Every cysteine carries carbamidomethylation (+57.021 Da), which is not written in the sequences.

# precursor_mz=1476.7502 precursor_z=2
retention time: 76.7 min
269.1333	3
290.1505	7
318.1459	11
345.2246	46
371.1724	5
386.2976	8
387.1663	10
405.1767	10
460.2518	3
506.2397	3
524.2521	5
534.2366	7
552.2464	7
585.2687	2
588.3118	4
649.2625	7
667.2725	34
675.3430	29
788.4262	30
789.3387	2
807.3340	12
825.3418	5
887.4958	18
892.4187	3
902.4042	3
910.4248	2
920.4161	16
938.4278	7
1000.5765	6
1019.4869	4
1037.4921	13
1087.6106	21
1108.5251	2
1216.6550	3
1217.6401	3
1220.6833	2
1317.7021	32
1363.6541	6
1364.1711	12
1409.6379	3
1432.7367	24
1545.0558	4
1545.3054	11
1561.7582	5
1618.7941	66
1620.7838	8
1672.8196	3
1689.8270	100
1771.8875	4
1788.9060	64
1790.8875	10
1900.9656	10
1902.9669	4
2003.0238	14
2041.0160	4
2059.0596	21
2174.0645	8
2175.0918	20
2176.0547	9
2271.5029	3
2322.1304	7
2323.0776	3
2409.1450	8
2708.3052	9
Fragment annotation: 318.1459 internal PGY, 345.2246 y3, 405.1767 internal PGYS, 460.2518 y4, 552.2464 internal PGYSF, 588.3118 y5, 667.2725 internal PGYSFN[+0.9840], 675.3430 y6, 788.4262 y7, 887.4958 y8, 1000.5765 y9, 1087.6106 y10, 1216.6550 y11, 1317.7021 y12, 1363.6541 y26 2+, 1432.7367 y13, 1561.7582 y14, 1618.7941 y15, 1672.8196 y16-NH3, 1689.8270 y16, 1771.8875 y17-NH3, 1788.9060 y17, 2003.0238 y19, 2175.0918 y21, 2322.1304 y22, 2708.3052 y26-H2O
Sequence: ILPGYSFN[+0.9840]GTIVAGEDTESLVLSQDGIR
Confidence: 0.85
Runners-up: anything else - 0.15
Modified residues: deamidation on N8 | Molecular formula: C130H206N32O46 | From protein: Efflux RND transporter periplasmic adaptor subunit (FUT82_12195, A0A0B7GRZ7) | Protein positions: 249-276 | Precursor neutral mass: 2951.486 Da | Order not shown by the fragments: P3-S6, N8-G9, T10-I11, G26-R28

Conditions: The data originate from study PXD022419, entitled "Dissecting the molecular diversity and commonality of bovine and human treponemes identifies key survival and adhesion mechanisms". Experimental condition: organism: Treponema phagedenis; material: cell pellet. The proteins underwent trypsin digestion. For these measurements the instrument was Q Exactive.